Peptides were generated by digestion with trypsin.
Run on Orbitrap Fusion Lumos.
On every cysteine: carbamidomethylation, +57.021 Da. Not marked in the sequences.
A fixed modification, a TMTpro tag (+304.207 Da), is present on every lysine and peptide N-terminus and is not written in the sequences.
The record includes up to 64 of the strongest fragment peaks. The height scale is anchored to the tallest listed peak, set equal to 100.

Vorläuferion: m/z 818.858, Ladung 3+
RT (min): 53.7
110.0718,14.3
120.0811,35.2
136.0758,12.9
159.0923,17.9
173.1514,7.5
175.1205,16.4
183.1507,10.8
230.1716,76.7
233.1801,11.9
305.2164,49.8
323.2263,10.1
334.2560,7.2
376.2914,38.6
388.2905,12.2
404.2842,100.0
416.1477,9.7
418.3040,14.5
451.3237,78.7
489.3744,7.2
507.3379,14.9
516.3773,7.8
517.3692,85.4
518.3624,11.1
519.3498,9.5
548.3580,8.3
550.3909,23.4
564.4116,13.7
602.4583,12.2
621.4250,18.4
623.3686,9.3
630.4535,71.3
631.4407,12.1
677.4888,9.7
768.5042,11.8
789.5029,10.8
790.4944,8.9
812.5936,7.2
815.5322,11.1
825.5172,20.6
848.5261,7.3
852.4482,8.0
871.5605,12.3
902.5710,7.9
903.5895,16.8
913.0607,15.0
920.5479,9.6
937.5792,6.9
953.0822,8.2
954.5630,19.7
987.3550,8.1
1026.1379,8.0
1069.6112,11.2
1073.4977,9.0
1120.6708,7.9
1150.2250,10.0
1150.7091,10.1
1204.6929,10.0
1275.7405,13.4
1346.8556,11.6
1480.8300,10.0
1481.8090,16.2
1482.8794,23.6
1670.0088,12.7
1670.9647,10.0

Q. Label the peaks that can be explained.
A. y1+ (451.3237) | y2+ (550.3909) | y3+ (621.4250) | y4+ (768.5042) | y5+ (825.5172) | y6+ (954.5630) | y11++ (913.0607) | y13++ (1026.1379) | b1+ (404.2842) | b2+ (517.3692) | b3+ (630.4535) | b9++ (815.5322) | b12++ (953.0822) | a1+ (376.2914) | a2+ (489.3744) | a3+ (602.4583) | internal PLLKD (871.5605) | imm F (120.0811) | tag ion (305.2164)

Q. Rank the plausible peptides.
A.
#1 VIIPLLKDEGFAVK, 99%

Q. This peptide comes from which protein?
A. Glucose-fructose oxidoreductase domain-containing protein 1 (Gfod1, Q3UHD2), residues 16 to 29.

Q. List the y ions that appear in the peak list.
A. y1, y2, y3, y4, y5, y6, y11 and y13.

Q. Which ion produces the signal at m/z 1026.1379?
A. The signal at m/z 1026.1379 corresponds to y13++, namely the last 13 residues (IIPLLKDEGFAVK), charge 2+.